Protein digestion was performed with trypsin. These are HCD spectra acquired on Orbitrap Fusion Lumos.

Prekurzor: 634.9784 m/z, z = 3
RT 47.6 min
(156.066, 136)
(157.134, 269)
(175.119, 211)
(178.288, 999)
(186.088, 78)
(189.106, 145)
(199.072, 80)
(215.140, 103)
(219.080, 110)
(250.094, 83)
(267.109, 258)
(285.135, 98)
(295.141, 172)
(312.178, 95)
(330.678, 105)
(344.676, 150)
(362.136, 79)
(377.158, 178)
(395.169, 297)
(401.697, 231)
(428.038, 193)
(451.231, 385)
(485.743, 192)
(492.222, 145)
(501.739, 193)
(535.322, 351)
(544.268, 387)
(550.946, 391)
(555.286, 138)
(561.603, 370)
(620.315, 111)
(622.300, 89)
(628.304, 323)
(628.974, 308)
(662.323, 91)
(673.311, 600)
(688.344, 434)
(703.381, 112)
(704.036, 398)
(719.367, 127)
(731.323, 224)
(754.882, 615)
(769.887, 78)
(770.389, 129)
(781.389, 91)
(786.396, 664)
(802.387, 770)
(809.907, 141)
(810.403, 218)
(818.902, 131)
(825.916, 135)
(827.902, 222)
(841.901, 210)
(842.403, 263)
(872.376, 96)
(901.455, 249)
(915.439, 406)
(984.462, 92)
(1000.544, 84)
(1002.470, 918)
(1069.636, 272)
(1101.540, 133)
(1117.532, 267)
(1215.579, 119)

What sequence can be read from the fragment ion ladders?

The precursor at m/z 634.9784, charge 3+, has a neutral mass of 1901.913 Da.

y-ion ladder, read starting at the C-terminus, from H2O plus a proton (19.018):
y1 175.119: +156.101 = R
y2 312.178: +137.059 = H
y4 544.268: +232.090 = a gap that could be M + T
y5 673.311: +129.043 = E
y6 786.396: +113.085 = L/I
y7 915.439: +129.043 = E
y8 1002.470: +87.031 = S
y9 1101.540: +99.070 = V
y10 1215.579: +114.039 = N
MH+ - last y ion: 687.34 = a gap that this step does not resolve

Stepping through the b ions from the N-terminus, beginning from a proton (1.007):
b2 267.109: +266.102 = a gap that could be E + H
b3 395.169: +128.060 = Q
b4 492.222: +97.053 = P
b6 688.344: +196.122 = a gap that could be P + V
b7 802.387: +114.043 = N
b8 901.455: +99.068 = V
b10 1117.532: +216.077 = a gap that could be D + T, or E + S

Partial sequence: <266.102>QP<196.122>NVSELE<232.090>HR. Leu and Ile weigh the same, so both are written L.

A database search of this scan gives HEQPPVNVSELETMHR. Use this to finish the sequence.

Gap 266.102 -> HE (266.102)
Gap 196.122 -> PV (196.121)
Gap 232.090 -> TM (232.088)
The whole peptide comes to 1901.905 Da, against 1901.913 measured.

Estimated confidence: high
Fragment ions: {"175.119": "y1", "267.109": "b2", "295.141": "b5^2", "312.178": "y2", "344.676": "b6^2", "362.136": "int. ETM", "377.158": "b3-18", "395.169": "b3", "401.697": "b7^2", "451.231": "b8^2", "485.743": "b9-18^2", "492.222": "b4", "501.739": "y8^2", "544.268": "y4", "628.974": "parent-18^3", "673.311": "y5", "688.344": "b6", "754.882": "y13^2", "786.396": "y6", "802.387": "b7", "809.907": "y14-18^2", "810.403": "y14-17^2", "901.455": "b8", "915.439": "y7", "984.462": "y8-18", "1002.470": "y8", "1101.540": "y9", "1117.532": "b10", "1215.579": "y10"}